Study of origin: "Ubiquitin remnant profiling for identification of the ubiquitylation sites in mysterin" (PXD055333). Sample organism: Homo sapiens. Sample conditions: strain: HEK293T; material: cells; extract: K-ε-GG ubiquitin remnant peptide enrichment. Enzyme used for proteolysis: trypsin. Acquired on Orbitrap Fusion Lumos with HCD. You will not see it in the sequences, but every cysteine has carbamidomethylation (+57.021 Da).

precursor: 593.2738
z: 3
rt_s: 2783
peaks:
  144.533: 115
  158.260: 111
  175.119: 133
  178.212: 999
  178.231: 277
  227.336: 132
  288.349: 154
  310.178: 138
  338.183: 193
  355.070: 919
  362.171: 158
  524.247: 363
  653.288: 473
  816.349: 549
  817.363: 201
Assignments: 175.119 [y(1)], 338.183 [y(2)], 524.247 [y(4)], 653.288 [y(5)], 816.349 [y(6)], 362.171 [b(3)]
Best hit: M(ox)TITEQK(gg)YEGEYR - very high, 99%
Modifications: oxidation on M1 and a diglycine remnant of ubiquitin on K7
Share of listed intensity explained: 38%
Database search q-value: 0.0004
From protein: ATP-binding cassette sub-family D member 3 (ABCD3, P28288)
Residues: 254-266
Protein's organism: Homo sapiens